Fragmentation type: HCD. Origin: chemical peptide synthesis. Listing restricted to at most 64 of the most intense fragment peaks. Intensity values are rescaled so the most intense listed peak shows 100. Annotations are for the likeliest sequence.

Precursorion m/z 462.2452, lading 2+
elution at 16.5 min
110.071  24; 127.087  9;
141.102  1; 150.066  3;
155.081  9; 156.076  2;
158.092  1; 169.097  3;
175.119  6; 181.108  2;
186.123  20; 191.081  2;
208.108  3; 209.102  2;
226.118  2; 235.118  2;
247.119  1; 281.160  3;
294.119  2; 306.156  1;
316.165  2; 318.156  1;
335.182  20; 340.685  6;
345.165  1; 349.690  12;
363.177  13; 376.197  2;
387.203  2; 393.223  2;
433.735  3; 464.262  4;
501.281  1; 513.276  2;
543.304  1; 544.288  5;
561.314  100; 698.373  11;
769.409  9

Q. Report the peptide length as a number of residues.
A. A total of 9 residues.

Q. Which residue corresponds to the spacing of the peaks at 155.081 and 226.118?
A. A gap of 71.037 fits alanine (A), residue mass 71.037.

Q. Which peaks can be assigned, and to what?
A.
175.119: y1
393.223: y3
464.262: y4
561.314: y5
281.160: y5++
698.373: y6
349.690: y6++
769.409: y7
433.735: y8++
155.081: b2
226.118: b3
363.177: b4
158.092: y1-NH3
376.197: y3-NH3
544.288: y5-NH3
208.108: b3-H2O
345.165: b4-H2O
127.087: a2
335.182: a4
141.102: int(PA-CO)
169.097: int(PA)
181.108: int(AH-CO)
209.102: int(AH)
235.118: int(HP)
306.156: int(PAH)
316.165: int(PAF)
387.203: int(PAFA)
110.071: H immonium

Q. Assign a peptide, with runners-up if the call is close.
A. GPAHPAFAR
Estimated confidence: almost certain
Close rivals: nothing close

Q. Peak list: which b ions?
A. b2, b3 and b4.

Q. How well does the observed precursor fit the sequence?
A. Compared with the calculated m/z (462.2459), the error amounts to -1.6 ppm.

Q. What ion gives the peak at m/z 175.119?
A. m/z 175.119: y1, the last residue (R), charge 1+.

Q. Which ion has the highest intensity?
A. m/z 561.314 is due to y5, that is, the last 5 residues (PAFAR), charge 1+.